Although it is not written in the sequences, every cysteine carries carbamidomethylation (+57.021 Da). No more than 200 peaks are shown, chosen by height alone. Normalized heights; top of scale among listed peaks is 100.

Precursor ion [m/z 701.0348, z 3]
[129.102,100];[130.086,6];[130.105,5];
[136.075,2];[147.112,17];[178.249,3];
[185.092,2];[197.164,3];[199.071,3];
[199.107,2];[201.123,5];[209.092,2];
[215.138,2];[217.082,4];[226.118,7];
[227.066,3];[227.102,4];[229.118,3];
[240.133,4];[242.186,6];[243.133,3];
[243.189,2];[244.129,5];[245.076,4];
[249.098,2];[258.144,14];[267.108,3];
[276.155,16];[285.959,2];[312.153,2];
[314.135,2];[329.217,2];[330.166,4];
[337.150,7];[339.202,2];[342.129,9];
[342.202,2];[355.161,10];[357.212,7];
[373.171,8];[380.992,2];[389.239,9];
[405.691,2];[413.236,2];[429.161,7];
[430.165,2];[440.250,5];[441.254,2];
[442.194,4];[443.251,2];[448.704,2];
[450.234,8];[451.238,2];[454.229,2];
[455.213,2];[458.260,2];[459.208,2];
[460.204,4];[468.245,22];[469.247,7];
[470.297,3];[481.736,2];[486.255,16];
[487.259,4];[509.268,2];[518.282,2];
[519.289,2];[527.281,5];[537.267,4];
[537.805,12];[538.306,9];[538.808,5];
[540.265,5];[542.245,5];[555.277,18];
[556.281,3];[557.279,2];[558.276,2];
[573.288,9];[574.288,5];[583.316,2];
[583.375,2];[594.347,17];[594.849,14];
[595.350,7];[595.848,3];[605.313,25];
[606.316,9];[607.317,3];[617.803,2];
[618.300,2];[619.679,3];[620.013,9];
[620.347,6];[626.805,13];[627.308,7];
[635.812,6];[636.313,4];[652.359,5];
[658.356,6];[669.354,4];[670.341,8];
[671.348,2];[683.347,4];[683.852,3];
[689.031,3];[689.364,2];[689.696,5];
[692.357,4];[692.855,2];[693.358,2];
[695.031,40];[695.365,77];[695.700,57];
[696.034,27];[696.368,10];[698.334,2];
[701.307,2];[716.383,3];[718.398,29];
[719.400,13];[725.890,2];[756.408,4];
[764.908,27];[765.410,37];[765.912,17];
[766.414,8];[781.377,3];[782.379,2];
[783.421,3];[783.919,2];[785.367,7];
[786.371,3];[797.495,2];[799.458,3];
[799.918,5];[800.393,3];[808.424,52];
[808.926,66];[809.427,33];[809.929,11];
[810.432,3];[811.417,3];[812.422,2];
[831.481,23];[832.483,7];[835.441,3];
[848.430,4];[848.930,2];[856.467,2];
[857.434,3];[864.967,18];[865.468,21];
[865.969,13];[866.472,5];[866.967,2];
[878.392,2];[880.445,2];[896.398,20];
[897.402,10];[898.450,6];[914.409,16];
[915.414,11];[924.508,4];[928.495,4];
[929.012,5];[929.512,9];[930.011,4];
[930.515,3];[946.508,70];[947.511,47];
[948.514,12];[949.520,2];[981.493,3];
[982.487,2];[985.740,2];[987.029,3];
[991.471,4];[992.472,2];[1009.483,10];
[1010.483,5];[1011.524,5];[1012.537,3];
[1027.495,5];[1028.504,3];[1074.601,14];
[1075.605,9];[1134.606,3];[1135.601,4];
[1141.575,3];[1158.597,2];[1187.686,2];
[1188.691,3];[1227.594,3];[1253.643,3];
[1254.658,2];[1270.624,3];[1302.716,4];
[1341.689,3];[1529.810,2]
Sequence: EDKISPEDLKDIISEIEK
Reliability: confident
Could also be: none
PTMs: none; Error: -0.6 ppm; Matched intensity: 84%; Bonds covered: 16 of 17; Precursor neutral mass: 2100.083 Da; Residues the ladder does not order: E1-D2
Assignments:
- 129.102: y1-H2O
- 130.086: y1-NH3
- 130.105: y1-H2O 13C
- 147.112: y1
- 185.092: internal-SP
- 199.107: internal-PE-CO
- 201.123: internal-IS
- 209.092: internal-PE-H2O
- 215.138: internal-EI-CO
- 217.082: a2
- 227.066: b2-H2O
- 227.102: internal-PE
- 229.118: internal-DL
- 242.186: internal-KI
- 243.133: internal-EI
- 243.189: internal-KI 13C
- 244.129: internal-DK
- 245.076: b2
- 258.144: y2-H2O
- 276.155: y2
- 312.153: internal-ISE-H2O
- 314.135: internal-SPE
- 329.217: internal-KIS
- 330.166: internal-ISE
- 342.129: internal-PED
- 342.202: internal-DII
- 355.161: b3-H2O
- 357.212: internal-DKI
- 373.171: b3
- 389.239: y3
- 429.161: internal-SPED
- 430.165: internal-SPED 13C
- 443.251: internal-IISE
- 448.704: b8-H2O++
- 455.213: internal-PEDL
- 458.260: a4
- 459.208: internal-SEIE
- 468.245: b4-H2O
- 469.247: b4-H2O 13C
- 470.297: internal-LKDI
- 486.255: b4
- 487.259: b4 13C
- 518.282: y4
- 537.805: y9++
- 538.306: y9++ 13C
- 538.808: y9++ 13C2
- 555.277: b5-H2O
- 556.281: b5-H2O 13C
- 557.279: b5-H2O 13C2
- 573.288: b5
- 574.288: b5 13C
- 594.347: y10++
- 594.849: y10++ 13C
- 595.350: y10++ 13C2
- 595.848: y10++ 13C3
- 605.313: y5
- 606.316: y5 13C
- 607.317: y5 13C2
- 619.679: y16+++
- 626.805: b11-H2O++
- 627.308: b11-H2O++ 13C
- 635.812: b11++
- 636.313: b11++ 13C
- 670.341: b6
- 671.348: b6 13C
- 683.347: b12-H2O++
- 683.852: b12-H2O++ 13C
- 692.357: b12++
- 692.855: b12++ 13C
- 693.358: b12++ 13C2
- 695.031: p-H2O+++
- 695.365: p-NH3+++
- 695.700: p-NH3+++ 13C
- 696.034: p-NH3+++ 13C2
- 696.368: p-NH3+++ 13C3
- 698.334: internal-PEDLKD
- 716.383: y12++
- 718.398: y6
- 719.400: y6 13C
- 764.908: y13++
- 765.410: y13++ 13C
- 765.912: y13++ 13C2
- 766.414: y13++ 13C3
- 781.377: b7-H2O
- 782.379: b7-H2O 13C
- 799.918: y14-NH3++
- 808.424: y14++
- 808.926: y14++ 13C
- 809.427: y14++ 13C2
- 809.929: y14++ 13C3
- 831.481: y7
- 832.483: y7 13C
- 864.967: y15++
- 865.468: y15++ 13C
- 865.969: y15++ 13C2
- 866.472: y15++ 13C3
- 896.398: b8-H2O
- 897.402: b8-H2O 13C
- 914.409: b8
- 915.414: b8 13C
- 928.495: y8-H2O
- 929.012: y16++
- 929.512: y16++ 13C
- 930.011: y16++ 13C2
- 930.515: y16++ 13C3
- 946.508: y8
- 947.511: y8 13C
- 948.514: y8 13C2
- 949.520: y8 13C3
- 1009.483: b9-H2O
- 1010.483: b9-H2O 13C
- 1027.495: b9
- 1028.504: b9 13C
- 1074.601: y9
- 1075.605: y9 13C
- 1187.686: y10
- 1188.691: y10 13C
- 1270.624: b11
- 1302.716: y11

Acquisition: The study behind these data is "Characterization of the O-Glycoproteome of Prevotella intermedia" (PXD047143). The sample was sourced from Prevotella intermedia ATCC 25611 = DSM 20706. Sample details: strain: ATCC 25611. Enzyme: trypsin. Note that the instrument was Orbitrap Fusion Lumos.